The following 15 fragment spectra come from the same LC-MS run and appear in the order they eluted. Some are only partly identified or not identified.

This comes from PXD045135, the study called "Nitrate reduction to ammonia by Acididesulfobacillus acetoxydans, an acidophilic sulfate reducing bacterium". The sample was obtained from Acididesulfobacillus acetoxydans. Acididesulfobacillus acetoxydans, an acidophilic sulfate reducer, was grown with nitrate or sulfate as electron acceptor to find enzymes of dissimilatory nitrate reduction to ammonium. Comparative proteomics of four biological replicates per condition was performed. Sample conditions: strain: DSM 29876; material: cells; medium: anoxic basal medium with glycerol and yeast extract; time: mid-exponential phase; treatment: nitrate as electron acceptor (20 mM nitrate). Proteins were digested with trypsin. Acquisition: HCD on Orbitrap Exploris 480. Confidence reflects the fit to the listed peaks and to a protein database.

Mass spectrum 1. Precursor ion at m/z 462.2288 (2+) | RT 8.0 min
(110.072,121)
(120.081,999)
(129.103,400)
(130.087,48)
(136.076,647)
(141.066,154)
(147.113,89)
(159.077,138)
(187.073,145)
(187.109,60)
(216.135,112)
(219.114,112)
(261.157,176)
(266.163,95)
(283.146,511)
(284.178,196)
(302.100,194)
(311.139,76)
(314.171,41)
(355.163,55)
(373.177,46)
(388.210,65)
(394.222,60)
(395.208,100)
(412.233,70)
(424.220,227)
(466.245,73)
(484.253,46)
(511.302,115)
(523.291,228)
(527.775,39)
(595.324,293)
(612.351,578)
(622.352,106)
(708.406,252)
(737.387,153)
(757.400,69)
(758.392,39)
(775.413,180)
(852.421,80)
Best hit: ADDVVYNK
ID confidence: 99%
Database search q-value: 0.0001
Precursor neutral mass: 922.443 Da
Order not fixed by the main ion series: none
Assigned peaks:
- y1, 147.113
- y2, 261.157
- y3, 424.220
- y4, 523.291
- y5, 622.352
- y6, 737.387
- y7, 852.421
- b2, 187.073
- b3, 302.100
- y1-H2O, 129.103
- y1-NH3, 130.087
- a2, 159.077
- DVV internal, 314.171
- imm. Y, 136.076
Probable second peptide in the scan: FYTVQHK/2 at m/z 461.75, with b2 311.139, y3 412.233, y4 511.302, y5 612.351, y6 775.413

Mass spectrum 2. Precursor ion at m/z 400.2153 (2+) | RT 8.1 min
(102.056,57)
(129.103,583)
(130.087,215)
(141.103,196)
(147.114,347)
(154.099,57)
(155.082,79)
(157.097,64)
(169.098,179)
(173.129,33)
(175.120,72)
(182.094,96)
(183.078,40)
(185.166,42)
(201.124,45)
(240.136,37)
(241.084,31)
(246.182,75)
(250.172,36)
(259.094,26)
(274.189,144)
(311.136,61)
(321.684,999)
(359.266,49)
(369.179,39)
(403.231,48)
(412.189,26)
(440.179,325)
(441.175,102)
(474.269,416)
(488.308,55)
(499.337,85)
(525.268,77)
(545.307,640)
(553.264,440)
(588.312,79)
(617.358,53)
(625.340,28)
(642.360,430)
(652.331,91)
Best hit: [Gln->pyro-Glu]-QAEELVK
ID confidence: 90%
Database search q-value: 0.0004
Precursor neutral mass: 798.416 Da
Order not fixed by the main ion series: Q1-A2
Assigned peaks:
- y1, 147.114
- y2, 246.182
- y3, 359.266
- y4, 488.308
- y5, 617.358
- b2, 183.078
- y1-H2O, 129.103
- y1-NH3, 130.087
- a2, 155.082
- imm. E, 102.056
Probable second peptide in the scan: GVPAAEVR/2 at m/z 399.73, with b2 157.097, y1 175.120, y2 274.189, y3 403.231, y4 474.269, b6 525.268, y5 545.307, y6 642.360

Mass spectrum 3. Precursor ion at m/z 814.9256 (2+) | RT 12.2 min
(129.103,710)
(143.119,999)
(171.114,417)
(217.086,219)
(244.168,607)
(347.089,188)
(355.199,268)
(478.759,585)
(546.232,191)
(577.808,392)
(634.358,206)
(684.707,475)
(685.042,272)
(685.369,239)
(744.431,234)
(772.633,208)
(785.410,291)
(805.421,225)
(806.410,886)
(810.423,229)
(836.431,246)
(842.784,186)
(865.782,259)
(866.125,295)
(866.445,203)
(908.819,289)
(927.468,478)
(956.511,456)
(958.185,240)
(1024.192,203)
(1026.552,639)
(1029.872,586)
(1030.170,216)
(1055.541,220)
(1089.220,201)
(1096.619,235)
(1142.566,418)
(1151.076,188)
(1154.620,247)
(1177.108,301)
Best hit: AGIRSPESEKVLNND
ID confidence: 90%
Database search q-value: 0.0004
Precursor neutral mass: 1627.837 Da
Order not fixed by the main ion series: A1-E9, N13-D15
Assigned peaks:
- b9, 927.468
- b10, 1055.541
- b11, 1154.620
- b11²⁺, 577.808
- b12²⁺, 634.358
- prec-NH3²⁺, 806.410

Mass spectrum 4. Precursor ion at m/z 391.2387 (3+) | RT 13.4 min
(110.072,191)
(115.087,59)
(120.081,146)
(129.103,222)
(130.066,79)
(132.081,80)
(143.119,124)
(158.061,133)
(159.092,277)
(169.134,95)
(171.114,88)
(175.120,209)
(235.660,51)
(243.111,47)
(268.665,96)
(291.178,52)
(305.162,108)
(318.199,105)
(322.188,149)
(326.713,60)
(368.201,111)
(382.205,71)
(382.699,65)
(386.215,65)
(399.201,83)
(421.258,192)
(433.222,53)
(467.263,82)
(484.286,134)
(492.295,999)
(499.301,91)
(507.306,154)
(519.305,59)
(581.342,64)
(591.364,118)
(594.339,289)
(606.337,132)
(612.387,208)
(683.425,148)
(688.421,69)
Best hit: LKNQPVAVFR
ID confidence: 99%
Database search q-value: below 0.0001
Precursor neutral mass: 1170.694 Da
Order not fixed by the main ion series: L1-Q4
Assigned peaks:
- y1, 175.120
- y2, 322.188
- y3, 421.258
- y4, 492.295
- y5, 591.364
- y6, 688.421
- b4, 484.286
- b5, 581.342
- b5²⁺, 291.178
- b9²⁺, 499.301
- y2-NH3, 305.162
- b4-NH3, 467.263
- VA-CO internal, 143.119
- VA internal, 171.114
- NQ internal, 243.111
- imm. F, 120.081

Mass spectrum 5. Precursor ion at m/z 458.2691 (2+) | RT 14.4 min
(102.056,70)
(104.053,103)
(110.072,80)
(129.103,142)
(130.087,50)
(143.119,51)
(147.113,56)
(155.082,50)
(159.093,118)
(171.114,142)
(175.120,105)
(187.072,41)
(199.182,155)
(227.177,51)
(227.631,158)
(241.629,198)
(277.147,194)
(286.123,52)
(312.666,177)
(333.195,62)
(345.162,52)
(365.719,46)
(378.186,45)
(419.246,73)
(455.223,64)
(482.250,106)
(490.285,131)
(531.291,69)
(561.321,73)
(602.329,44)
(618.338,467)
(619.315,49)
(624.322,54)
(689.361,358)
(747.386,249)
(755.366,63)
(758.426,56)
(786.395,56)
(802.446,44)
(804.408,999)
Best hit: ILSALNER
ID confidence: 65%
Also possible: LLSAGGIER (25%)
Precursor neutral mass: 914.524 Da
Assigned peaks, assuming the first:
- y1, 175.120
- y4, 531.291
- y5, 602.329
- y6, 689.361
- y7, 802.446
- b2, 227.177
- a2, 199.182
- imm. E, 102.056
Probable second peptide in the scan: IGEGAAMIR/2 at m/z 459.25, with b2 171.114, y3 419.246, y4 490.285, y5 561.321, y6 618.338, y7 747.386, y8 804.408

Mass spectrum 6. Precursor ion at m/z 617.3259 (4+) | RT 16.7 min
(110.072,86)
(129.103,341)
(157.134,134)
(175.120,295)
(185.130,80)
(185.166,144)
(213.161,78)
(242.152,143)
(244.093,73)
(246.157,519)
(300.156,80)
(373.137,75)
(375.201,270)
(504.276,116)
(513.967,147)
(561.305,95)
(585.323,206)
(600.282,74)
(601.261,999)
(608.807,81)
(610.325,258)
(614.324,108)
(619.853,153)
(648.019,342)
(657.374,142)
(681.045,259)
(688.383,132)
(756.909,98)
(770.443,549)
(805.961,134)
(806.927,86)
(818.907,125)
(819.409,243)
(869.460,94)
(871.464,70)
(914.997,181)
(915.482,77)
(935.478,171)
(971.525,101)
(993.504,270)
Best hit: LAGELLDAANNAGGSVKKKEDTHK
ID confidence: 60%
Precursor neutral mass: 2465.274 Da
Assigned peaks:
- y12²⁺, 657.374
- y15²⁺, 806.927
- y18²⁺, 935.478
- b2, 185.130
- b3, 242.152
- y1-H2O, 129.103
- y11-H2O²⁺, 619.853
- y17-NH3²⁺, 869.460
- a2, 157.134
- imm. H, 110.072

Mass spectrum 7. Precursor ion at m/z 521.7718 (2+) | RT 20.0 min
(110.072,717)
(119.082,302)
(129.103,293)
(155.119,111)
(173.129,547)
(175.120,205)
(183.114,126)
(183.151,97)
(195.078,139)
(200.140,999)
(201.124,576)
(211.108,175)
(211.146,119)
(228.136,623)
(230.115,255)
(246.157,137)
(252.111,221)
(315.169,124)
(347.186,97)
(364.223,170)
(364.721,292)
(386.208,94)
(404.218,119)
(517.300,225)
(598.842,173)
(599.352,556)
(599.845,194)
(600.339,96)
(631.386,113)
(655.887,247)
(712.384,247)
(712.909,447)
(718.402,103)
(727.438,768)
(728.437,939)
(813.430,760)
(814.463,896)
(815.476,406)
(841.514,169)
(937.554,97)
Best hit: TQTLNFYR
ID confidence: 90%
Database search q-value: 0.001
Precursor neutral mass: 1041.529 Da
Order not fixed by the main ion series: T1-Q2, L4-Y7
Assigned peaks:
- y1, 175.120
- y5, 712.384
- y6, 813.430
- b2, 230.115

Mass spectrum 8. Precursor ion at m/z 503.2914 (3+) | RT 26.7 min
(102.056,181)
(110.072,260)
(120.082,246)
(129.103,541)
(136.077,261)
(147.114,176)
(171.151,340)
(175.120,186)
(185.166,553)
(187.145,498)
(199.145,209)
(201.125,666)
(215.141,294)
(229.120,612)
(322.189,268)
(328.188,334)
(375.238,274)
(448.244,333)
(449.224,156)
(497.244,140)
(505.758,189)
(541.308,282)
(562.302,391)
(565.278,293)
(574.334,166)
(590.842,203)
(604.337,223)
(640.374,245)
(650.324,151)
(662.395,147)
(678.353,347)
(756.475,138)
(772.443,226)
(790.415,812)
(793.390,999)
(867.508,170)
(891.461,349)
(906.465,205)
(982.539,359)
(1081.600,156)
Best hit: VEVVVDDGIAHVKK
ID confidence: 90%
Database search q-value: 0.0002
Precursor neutral mass: 1506.852 Da
Order not fixed by the main ion series: V1-E2, D7-K13
Assigned peaks:
- y1, 147.114
- y8, 867.508
- y9, 982.539
- y10, 1081.600
- y10²⁺, 541.308
- y11²⁺, 590.842
- y12²⁺, 640.374
- b2, 229.120
- b3, 328.188
- y1-H2O, 129.103
- a2, 201.125
- IAH internal, 322.189
- imm. E, 102.056
- imm. H, 110.072

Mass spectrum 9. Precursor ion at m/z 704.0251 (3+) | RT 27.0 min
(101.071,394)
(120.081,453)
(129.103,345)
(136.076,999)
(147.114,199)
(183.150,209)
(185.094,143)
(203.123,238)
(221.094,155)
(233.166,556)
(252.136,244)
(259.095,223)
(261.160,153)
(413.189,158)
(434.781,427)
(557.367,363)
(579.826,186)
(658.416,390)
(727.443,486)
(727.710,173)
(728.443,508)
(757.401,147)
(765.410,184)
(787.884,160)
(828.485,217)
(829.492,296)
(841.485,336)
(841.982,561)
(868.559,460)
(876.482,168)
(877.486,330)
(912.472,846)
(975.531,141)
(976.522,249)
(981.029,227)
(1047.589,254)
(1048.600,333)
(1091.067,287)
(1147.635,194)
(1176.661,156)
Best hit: SAQPDVFAVWDTEPHRVR
ID confidence: 60%
Precursor neutral mass: 2109.053 Da
Assigned peaks:
- y15²⁺, 912.472
- y7-H2O, 876.482
- imm. Q, 101.071
- imm. F, 120.081

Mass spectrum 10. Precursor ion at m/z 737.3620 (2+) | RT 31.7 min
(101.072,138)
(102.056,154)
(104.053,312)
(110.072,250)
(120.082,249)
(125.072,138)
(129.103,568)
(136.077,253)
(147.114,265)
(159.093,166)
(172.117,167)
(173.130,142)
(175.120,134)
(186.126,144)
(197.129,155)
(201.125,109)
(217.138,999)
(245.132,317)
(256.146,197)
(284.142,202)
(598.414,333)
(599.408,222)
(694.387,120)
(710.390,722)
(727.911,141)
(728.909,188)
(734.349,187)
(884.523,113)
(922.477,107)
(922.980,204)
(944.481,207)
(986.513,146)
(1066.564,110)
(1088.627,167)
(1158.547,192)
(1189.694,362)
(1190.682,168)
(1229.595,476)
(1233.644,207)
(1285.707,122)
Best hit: MIAGDFEPGFYVK
ID confidence: 90%
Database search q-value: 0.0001
Precursor neutral mass: 1472.709 Da
Order not fixed by the main ion series: M1-I2, G4-D5, F6-E7, P8-V12
Assigned peaks:
- y1, 147.114
- y6, 710.390
- y8, 986.513
- y10, 1158.547
- y11, 1229.595
- b2, 245.132
- y1-H2O, 129.103
- a2, 217.138
- imm. E, 102.056
- imm. M, 104.053
- imm. F, 120.082
- imm. Y, 136.077

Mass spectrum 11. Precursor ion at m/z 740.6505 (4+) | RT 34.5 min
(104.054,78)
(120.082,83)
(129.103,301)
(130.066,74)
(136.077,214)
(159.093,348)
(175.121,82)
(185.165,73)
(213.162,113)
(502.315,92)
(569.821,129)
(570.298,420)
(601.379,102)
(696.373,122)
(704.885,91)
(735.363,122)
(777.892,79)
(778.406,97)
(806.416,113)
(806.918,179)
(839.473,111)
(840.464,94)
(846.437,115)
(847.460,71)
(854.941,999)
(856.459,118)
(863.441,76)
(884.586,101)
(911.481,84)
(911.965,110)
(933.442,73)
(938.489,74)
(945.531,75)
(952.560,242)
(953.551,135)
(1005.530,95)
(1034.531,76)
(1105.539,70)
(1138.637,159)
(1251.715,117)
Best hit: IKGTNPDLIWLPGYYNDDGLIVKQAR
ID confidence: 90%
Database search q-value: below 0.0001
Precursor neutral mass: 2958.573 Da
Order not fixed by the main ion series: I1-L8, Y15-D18, G19-I21, K23-A25
Assigned peaks:
- y1, 175.121
- y4, 502.315
- y5, 601.379
- y8, 884.586
- y12²⁺, 696.373
- y13²⁺, 777.892
- y14²⁺, 806.416
- y15²⁺, 854.941
- y15³⁺, 570.298
- y16²⁺, 911.481
- b8, 839.473
- b9, 952.560
- b10, 1138.637
- b10²⁺, 569.821
- b11, 1251.715
- y15-NH3²⁺, 846.437
- IV-CO internal, 185.165
- IV internal, 213.162
- imm. Y, 136.077
- imm. W, 159.093
- y14²⁺ M+1, 806.918

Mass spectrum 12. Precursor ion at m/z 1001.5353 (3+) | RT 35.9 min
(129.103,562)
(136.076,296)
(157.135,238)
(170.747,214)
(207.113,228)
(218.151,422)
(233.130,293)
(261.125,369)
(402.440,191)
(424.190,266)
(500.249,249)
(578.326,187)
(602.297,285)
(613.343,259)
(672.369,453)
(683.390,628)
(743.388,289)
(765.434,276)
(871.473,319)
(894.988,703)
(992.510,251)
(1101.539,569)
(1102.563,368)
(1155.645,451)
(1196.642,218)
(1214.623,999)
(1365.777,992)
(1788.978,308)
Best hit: ALEWLKDNMIPYYPLGVQKAPEEVKA
ID confidence: 90%
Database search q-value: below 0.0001
Precursor neutral mass: 3001.584 Da
Order not fixed by the main ion series: A1-W4, K6-M9, P11-Y13, P14-L15, G16-Q18, P21-V24, K25-A26
Assigned peaks:
- y2, 218.151
- y6, 672.369
- y7, 743.388
- y8, 871.473
- y11, 1155.645
- y11²⁺, 578.326
- y13, 1365.777
- y13²⁺, 683.390
- y16, 1788.978
- y16²⁺, 894.988
- b4, 500.249
- b5, 613.343
- b9, 1101.539
- b10, 1214.623
- a2, 157.135
- PY-CO internal, 233.130
- PY internal, 261.125
- PYY internal, 424.190
- imm. Y, 136.076

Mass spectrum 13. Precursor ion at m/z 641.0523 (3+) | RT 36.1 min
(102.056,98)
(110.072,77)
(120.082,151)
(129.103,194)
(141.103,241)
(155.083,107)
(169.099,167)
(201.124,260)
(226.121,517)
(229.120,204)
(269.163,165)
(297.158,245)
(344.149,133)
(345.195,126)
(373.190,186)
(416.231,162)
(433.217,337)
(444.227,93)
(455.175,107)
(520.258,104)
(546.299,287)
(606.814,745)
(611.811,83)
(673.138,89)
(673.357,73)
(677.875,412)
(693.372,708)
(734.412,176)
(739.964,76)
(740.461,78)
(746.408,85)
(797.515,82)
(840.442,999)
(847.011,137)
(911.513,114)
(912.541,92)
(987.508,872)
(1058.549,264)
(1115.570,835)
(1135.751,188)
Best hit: VEDVELTPLKPLEVLVK
ID confidence: 90%
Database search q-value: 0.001
Precursor neutral mass: 1920.135 Da
Order not fixed by the main ion series: V1-E2, E5-T7, P8-K10, P11-K17
Assigned peaks:
- y7, 797.515
- y10, 1135.751
- y13²⁺, 739.964
- y15²⁺, 847.011
- b2, 229.120
- b3, 344.149
- y1-H2O, 129.103
- a2, 201.124
- imm. E, 102.056
- y13²⁺ M+1, 740.461

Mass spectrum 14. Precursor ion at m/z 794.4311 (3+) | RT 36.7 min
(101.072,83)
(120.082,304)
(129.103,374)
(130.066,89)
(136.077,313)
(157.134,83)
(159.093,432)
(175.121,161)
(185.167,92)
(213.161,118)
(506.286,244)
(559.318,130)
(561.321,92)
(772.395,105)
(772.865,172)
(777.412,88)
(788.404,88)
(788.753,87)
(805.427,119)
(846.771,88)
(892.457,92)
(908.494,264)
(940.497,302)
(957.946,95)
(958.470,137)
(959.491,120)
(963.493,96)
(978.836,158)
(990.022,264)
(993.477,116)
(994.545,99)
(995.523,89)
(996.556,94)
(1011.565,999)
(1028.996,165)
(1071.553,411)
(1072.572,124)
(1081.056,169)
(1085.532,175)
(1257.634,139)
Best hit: EILHTSNLYWIPNQIALAER
ID confidence: 90%
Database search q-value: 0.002
Precursor neutral mass: 2380.271 Da
Order not fixed by the main ion series: E1-L8, P12-I15, A16-E19
Assigned peaks:
- y1, 175.121
- y5, 559.318
- y9, 1011.565
- y9²⁺, 506.286
- b8, 908.494
- b9, 1071.553
- b10, 1257.634
- y9-NH3, 994.545
- b17-NH3²⁺, 995.523
- prec-NH3³⁺, 788.753
- imm. Q, 101.072
- imm. Y, 136.077
- imm. W, 159.093

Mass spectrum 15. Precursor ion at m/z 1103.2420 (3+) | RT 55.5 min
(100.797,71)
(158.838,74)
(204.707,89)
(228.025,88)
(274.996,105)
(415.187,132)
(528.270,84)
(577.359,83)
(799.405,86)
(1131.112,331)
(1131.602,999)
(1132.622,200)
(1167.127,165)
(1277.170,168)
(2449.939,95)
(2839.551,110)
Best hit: DLADLDLGYAPPFATAVDAVIQASYALENKR
ID confidence: 60%
Precursor neutral mass: 3306.704 Da
Assigned peaks:
- y21²⁺, 1131.112
- b4, 415.187
- b5, 528.270